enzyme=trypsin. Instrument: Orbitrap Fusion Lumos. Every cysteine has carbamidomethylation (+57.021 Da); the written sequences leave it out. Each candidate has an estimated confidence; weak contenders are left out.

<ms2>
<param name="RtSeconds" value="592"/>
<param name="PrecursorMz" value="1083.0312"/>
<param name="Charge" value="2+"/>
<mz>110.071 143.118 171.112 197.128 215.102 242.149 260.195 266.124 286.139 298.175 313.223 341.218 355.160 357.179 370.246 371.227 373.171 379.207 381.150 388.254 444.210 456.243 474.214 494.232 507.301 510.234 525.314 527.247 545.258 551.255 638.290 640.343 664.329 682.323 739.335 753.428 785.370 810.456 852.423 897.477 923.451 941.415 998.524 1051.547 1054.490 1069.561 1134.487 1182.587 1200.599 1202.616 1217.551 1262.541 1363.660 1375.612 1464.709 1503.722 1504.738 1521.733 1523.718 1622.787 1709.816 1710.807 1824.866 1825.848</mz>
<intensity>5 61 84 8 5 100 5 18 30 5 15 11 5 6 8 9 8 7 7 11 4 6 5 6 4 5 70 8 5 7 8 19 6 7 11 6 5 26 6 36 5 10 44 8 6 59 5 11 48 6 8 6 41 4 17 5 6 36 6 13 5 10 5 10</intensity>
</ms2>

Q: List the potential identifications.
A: AVAVDSTGTYMATSGLDHQLK 99%

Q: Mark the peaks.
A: 110.071 is H immonium; 143.118 is a2+; 171.112 is b2+; 215.102 is int(VD); 242.149 is b3+; 260.195 is y2+; 266.124 is int(HQ); 286.139 is int(AVD); 313.223 is a4+; 341.218 is b4+; 370.246 is y3-H2O+; 371.227 is y3-NH3+; 373.171 is int(AVDS); 379.207 is int(HQL); 381.150 is int(DHQ); 388.254 is y3+; 456.243 is b5+; 494.232 is int(LDHQ); 507.301 is y4-H2O+; 525.314 is y4+; 640.343 is y5+; 753.428 is y6+; 897.477 is y8+; 998.524 is y9+; 1051.547 is y10-H2O+; 1069.561 is y10+; 1182.587 is y11-H2O+; 1200.599 is y11+; 1363.660 is y12+; 1464.709 is y13+; 1503.722 is y14-H2O+; 1521.733 is y14+; 1622.787 is y15+; 1709.816 is y16+; 1710.807 is y16+ isotope

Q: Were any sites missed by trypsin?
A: No, none.

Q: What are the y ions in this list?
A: y2, y3, y4, y5, y6, y8, y9, y10, y11, y12, y13, y14, y15 and y16.